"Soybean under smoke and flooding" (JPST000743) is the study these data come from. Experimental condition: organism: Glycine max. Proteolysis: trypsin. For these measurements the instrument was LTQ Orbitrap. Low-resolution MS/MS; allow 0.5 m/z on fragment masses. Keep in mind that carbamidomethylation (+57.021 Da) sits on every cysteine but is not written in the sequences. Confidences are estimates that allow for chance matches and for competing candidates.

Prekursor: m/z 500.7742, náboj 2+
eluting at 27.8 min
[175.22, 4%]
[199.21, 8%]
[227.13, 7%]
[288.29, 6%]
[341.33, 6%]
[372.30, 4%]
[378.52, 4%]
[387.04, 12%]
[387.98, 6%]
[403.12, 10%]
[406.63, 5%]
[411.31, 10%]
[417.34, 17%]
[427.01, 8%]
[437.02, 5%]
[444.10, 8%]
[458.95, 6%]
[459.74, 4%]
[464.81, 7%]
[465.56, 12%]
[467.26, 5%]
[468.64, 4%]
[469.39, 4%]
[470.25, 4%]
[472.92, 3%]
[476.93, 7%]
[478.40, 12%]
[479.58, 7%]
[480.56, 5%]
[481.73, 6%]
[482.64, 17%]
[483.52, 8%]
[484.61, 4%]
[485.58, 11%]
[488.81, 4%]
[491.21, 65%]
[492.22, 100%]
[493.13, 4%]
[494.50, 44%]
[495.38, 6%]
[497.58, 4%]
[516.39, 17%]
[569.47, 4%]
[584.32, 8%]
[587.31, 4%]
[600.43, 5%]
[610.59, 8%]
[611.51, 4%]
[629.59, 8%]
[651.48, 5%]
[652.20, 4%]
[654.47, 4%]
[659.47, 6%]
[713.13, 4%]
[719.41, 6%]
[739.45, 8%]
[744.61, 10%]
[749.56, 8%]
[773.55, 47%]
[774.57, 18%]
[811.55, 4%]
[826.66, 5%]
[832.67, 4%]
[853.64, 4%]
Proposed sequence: AGGADLVEIR 0.99
Mods: none; Formula: C42H73N13O15; Calculated mass: 999.5349 Da; Mass error: -1.1 ppm; Observed mass: 999.534 Da; Order not shown by the fragments: G2-A4
Annotation: y1 175.22, y2 288.29, b5 372.30, y3 417.34, y9^2 465.56, b6-H2O 467.26, b6 485.58, precursor-H2O^2 492.22, y4 516.39, b7 584.32, y5 629.59, y6 744.61, b9 826.66